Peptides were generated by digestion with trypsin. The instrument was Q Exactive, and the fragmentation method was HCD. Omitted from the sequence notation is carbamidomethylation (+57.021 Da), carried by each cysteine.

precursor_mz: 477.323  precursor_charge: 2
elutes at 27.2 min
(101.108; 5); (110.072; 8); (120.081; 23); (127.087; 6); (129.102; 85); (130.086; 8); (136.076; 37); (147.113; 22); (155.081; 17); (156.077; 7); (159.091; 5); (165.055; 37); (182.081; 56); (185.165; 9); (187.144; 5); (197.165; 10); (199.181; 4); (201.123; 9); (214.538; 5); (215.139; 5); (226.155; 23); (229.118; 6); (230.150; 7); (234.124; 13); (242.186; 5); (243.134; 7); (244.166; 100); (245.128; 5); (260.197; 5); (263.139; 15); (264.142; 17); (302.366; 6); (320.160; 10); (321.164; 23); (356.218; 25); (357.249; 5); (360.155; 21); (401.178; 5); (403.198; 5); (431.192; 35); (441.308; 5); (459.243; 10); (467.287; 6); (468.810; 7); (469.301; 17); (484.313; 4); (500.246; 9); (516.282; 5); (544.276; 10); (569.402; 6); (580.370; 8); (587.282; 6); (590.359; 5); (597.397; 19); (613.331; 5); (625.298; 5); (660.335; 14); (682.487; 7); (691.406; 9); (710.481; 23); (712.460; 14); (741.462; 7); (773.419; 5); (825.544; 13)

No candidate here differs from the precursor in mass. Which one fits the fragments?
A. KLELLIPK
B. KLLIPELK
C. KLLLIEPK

(A)
Matched ions (b and y): 9 for A, 5 for B and 6 for C.

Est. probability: 99%
Annotated peaks:
mz,ion
101.108,a1
129.102,y1-H2O
130.086,y1-NH3
147.113,y1
226.155,y2-H2O
242.186,b2
244.166,y2
356.218,int(LEL)
357.249,y3
467.287,b4-NH3
468.810,parent-NH3++
469.301,int(LELL)
484.313,b4
569.402,a5
580.370,b5-NH3
597.397,b5
682.487,a6
710.481,b6
712.460,y6
825.544,y7